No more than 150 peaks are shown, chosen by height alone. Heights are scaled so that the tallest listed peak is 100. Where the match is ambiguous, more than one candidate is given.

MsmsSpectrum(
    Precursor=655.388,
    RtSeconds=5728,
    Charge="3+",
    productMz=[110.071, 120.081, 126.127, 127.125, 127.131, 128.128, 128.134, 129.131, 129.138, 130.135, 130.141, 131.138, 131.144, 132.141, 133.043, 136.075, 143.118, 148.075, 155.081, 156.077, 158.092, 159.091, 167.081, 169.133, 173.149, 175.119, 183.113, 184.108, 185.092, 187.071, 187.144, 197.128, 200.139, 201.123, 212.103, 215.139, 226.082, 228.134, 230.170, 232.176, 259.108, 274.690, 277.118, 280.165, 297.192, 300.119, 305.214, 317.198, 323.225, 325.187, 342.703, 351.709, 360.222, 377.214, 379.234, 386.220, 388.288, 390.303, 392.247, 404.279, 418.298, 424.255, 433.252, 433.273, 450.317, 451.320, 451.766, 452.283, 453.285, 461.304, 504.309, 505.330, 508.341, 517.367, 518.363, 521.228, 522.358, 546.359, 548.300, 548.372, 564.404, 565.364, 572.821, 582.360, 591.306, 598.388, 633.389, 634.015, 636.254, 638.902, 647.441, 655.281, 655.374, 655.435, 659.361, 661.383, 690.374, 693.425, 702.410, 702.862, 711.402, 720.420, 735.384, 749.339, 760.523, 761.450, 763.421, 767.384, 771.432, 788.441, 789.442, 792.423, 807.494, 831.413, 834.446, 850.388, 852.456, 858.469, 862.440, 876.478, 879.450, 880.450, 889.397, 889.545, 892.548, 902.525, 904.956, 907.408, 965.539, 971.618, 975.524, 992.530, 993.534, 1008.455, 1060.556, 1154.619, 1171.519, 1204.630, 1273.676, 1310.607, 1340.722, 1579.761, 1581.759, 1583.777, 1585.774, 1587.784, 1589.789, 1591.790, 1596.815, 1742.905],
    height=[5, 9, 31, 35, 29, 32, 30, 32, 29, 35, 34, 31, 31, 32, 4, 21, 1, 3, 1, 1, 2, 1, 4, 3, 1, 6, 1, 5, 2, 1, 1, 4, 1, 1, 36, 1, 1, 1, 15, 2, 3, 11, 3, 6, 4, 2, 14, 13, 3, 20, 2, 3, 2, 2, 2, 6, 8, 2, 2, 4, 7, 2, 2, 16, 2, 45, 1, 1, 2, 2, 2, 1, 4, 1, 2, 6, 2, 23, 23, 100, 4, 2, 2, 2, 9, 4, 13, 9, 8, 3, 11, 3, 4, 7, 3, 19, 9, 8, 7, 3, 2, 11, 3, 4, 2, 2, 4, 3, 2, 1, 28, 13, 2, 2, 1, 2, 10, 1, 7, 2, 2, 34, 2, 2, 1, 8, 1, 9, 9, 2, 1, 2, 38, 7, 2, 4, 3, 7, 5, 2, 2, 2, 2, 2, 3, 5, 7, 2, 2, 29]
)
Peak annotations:
  451.320 y1
  548.372 y2
  274.690 y2^2
  647.441 y3
  760.523 y4
  971.618 y6
  433.273 b1
  546.359 b2
  633.389 b3
  720.420 b4
  880.450 b5
  993.534 b6
  1204.630 b8
  702.410 b4-H2O
  862.440 b5-H2O
  975.524 b6-H2O
  518.363 a2
  852.456 a5
  965.539 a6
  325.187 internal LPN
  424.255 internal PNIV
  133.043 immonium C(cam)
  305.214 tag ion
  126.127 reporter
  127.125 reporter
  127.131 reporter
  128.128 reporter
  128.134 reporter
  129.131 reporter
  129.138 reporter
  130.135 reporter
  130.141 reporter
  131.138 reporter
  131.144 reporter
  132.141 reporter
Peptide: [TMTpro]-QLSSC[Carbamidomethyl]LPNIVPK[TMTpro]
How sure: confident, 99%
PTMs: a TMTpro tag on the N-terminus, carbamidomethylation on C5 and a TMTpro tag on K12
Molecular formula: C75[13C]14H152N18[15N]4O24S
Intensity explained: 59%
Backbone bonds with an ion: 10 of 11
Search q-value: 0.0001
Protein match: Stalled ribosome sensor GCN1 (Gcn1, E9PVA8)
Location: 1531-1542
Taxon: Mus musculus
Measured neutral mass: 1963.142 Da
Order taken from the database: P7-N8

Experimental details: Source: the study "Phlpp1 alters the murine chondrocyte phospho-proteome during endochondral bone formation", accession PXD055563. Species: Mus musculus. The study asks whether the phosphatases Phlpp1 and Phlpp2 regulate endochondral ossification and how their loss changes chondrocyte signaling. Chondrocytes from wild type, Phlpp1-/-, Phlpp2-/- and Phlpp1/2 double knockout mice were profiled by TMTpro-multiplexed total and phospho-proteomics, alongside transcriptomics. Protease: trypsin. Spectra were acquired on Orbitrap Fusion Lumos.